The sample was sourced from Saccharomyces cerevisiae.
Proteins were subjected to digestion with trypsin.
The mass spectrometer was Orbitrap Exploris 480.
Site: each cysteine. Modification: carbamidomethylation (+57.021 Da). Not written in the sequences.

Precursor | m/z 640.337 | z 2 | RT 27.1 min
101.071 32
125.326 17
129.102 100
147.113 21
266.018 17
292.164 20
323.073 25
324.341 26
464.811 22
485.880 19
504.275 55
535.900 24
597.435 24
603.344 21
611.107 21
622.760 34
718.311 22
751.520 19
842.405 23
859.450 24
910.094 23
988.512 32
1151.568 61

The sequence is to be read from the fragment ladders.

The precursor ion at m/z 640.337 carries charge 2+, so its neutral mass is 1278.659 Da.

y-ion ladder, read starting at the C-terminus, from H2O plus a proton (19.018):
y1 147.113: +128.095 = K
y? 504.275: +357.162 = residues left unassigned
y? 603.344: +99.069 = V
y? 859.450: +256.106 = perhaps Q + Q
y? 988.512: +129.062 = E
y? 1151.568: +163.056 = Y
Remainder from the last y ion to MH+: 128.10 = K

Reading, N- to C-terminus: KYE<gap 256.106>V<gap 357.162>K (unresolved stretches are given as masses).

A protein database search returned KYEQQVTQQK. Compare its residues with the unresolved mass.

QQ weighs 256.117, for the gap of 256.106.
TQQ weighs 357.165, for the gap of 357.162.
Whole peptide: calculated 1278.657 Da, measured 1278.659.

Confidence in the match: firm, 99%
Matched peaks: 129.102 is y1-H2O+ | 1151.568 is y9+ | 504.275 is y4+ | 101.071 is immonium Q | 988.512 is y8+ | 859.450 is y7+ | 603.344 is y5+ | 147.113 is y1+ | 292.164 is b2+